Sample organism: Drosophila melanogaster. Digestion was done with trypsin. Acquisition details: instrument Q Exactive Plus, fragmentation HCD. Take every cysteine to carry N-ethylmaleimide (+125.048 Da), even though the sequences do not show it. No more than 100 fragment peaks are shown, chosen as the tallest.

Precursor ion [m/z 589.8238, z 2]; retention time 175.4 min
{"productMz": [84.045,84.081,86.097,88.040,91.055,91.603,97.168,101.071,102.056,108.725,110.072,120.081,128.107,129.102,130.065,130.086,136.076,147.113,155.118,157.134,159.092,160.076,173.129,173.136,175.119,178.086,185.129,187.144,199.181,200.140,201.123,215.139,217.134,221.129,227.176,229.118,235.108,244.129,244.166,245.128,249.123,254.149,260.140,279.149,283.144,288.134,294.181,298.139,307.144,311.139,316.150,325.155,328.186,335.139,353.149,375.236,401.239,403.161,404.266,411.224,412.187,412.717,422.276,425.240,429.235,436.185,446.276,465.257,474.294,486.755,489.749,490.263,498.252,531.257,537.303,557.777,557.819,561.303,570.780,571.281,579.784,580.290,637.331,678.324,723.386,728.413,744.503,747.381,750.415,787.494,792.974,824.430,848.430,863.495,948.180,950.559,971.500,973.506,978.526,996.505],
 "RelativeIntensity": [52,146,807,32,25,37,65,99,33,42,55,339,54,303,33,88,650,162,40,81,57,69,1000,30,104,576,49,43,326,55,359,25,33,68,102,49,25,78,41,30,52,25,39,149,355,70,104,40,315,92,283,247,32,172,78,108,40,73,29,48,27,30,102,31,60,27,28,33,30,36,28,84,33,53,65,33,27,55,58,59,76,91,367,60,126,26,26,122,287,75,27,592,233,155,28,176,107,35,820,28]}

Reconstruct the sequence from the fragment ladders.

Since the precursor at m/z 589.8238 has charge 2+, its neutral mass is 1177.633 Da.

y series, reading in from the C-terminus, initial value water plus a proton (19.018):
y1 175.119: +156.101 = R
y3 375.236: +200.117 = maybe L/I + S, or T + V; order not shown
y4 490.263: +115.027 = D
y5 637.331: +147.068 = F
y6 750.415: +113.084 = L/I
y7 863.495: +113.080 = L/I
y8 978.526: +115.031 = D
MH+ exceeds the last y ion by 200.11, corresponding to maybe L/I + S, or T + V; order not shown

b ladder, read from the N-terminal end, beginning with a proton (1.007):
b2 201.123: +200.116 = maybe L/I + S, or T + V; order not shown
b3 316.150: +115.027 = D
b4 429.235: +113.085 = L/I

Sequence with mass gaps: {200.116}DLLFD{200.117}R. Leu and Ile weigh the same, so both are written L.

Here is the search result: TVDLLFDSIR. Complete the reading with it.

200.116: TV, 200.116 by calculation
200.117: SI, 200.116 by calculation
Peptide mass: 1177.634 Da (calculated).

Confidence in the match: near certain
Peaks accounted for:
175.119,y1+ +R
375.236,y3+ +SI
490.263,y4+ +D
637.331,y5+ +F
750.415,y6+ +L
863.495,y7+ +L
978.526,y8+ +D
201.123,b2+ +TV
316.150,b3+ +D
429.235,b4+ +L
298.139,b3-H2O+
411.224,b4-H2O+
173.129,a2+
401.239,a4+
328.186,VDL internal
86.097,imm(L/I)
88.040,imm(D)
120.081,imm(F)